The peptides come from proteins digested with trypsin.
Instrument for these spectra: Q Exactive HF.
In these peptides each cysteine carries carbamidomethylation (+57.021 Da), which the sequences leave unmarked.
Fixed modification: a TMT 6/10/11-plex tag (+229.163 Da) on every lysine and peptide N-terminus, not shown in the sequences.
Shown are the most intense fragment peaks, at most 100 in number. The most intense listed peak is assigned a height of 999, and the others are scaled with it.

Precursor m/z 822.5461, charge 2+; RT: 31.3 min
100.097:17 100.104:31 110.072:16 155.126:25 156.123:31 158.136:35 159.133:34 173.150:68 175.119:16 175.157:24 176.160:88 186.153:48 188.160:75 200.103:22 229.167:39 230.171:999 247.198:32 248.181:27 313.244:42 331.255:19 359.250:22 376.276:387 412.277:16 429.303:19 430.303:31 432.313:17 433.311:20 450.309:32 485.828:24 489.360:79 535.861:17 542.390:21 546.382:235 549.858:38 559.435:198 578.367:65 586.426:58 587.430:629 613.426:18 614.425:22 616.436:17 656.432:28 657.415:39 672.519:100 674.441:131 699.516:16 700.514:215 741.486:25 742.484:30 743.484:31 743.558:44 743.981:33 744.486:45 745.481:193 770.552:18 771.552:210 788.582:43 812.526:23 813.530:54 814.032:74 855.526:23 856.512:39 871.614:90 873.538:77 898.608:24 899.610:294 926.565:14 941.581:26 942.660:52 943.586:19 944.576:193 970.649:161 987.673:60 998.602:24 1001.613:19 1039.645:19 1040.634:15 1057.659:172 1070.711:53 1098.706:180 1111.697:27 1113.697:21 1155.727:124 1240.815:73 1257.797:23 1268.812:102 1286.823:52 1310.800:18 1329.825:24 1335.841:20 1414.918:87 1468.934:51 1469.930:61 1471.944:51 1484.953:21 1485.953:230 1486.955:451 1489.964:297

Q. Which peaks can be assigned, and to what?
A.
mz,ion
376.276,y1
489.360,y2
546.382,y3
674.441,y4
745.481,y5
873.538,y6
944.576,y7
1057.659,y8
587.430,b1
700.514,b2
771.552,b3
899.610,b4
450.309,b4++
970.649,b5
485.828,b5++
1098.706,b6
549.858,b6++
1155.727,b7
578.367,b7++
1268.812,b8
359.250,y1-NH3
656.432,y4-H2O
657.415,y4-NH3
856.512,y6-NH3
1040.634,y8-NH3
559.435,a1
672.519,a2
743.558,a3
871.614,a4
1070.711,a6
1240.815,a8
814.032,p-NH3++
200.103,internal AQ
230.171,whole tag

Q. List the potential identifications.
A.
1. KIAQAQGLK (0.99)

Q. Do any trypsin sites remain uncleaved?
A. 1: after K1.

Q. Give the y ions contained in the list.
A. y1, y2, y3, y4, y5, y6, y7 and y8.

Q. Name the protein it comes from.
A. Adenosine 5'-monophosphoramidase HINT2 (Hint2, Q9D0S9), residues 120 to 128.